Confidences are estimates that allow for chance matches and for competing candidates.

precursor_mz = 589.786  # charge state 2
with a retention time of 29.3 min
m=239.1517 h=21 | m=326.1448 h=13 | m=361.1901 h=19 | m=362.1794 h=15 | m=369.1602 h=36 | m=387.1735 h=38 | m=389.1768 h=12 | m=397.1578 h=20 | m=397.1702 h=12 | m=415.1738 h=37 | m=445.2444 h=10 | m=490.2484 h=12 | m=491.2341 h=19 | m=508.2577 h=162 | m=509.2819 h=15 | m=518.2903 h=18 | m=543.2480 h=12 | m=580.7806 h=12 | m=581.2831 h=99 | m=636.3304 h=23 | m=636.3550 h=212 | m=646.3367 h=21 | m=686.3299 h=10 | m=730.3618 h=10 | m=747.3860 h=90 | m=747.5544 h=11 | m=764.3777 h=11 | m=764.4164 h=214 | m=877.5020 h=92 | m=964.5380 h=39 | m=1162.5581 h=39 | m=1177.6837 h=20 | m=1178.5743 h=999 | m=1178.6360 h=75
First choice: C[+39.9949]ASIQKFGER
Confidence in the match: low
Other contenders: C[+39.9949]ASLQKFGER (low)
Leucine and isoleucine cannot be told apart here.
Neutral mass: 1177.557 Da
Fragment annotation (best match): 361.19 y3 | 387.17 a4 | 397.16 b4-H2O | 415.17 b4 | 490.25 y4-H2O | 491.23 y4-NH3 | 508.26 y4 | 509.28 y9-H2O++ | 518.29 y9++ | 581.28 prec-NH3++ | 636.36 y5 | 747.39 y6-NH3 | 764.42 y6 | 877.50 y7 | 964.54 y8 | 1178.57 prec

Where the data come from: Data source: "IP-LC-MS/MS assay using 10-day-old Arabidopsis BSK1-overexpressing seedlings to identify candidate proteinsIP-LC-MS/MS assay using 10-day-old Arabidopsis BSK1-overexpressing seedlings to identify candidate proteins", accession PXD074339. The material is from Arabidopsis thaliana. Conditions of this sample: material: seedlings; time: 10 days; extract: anti-GFP immunoprecipitation. Cleavage enzyme: trypsin. These are CID spectra acquired on timsTOF Pro.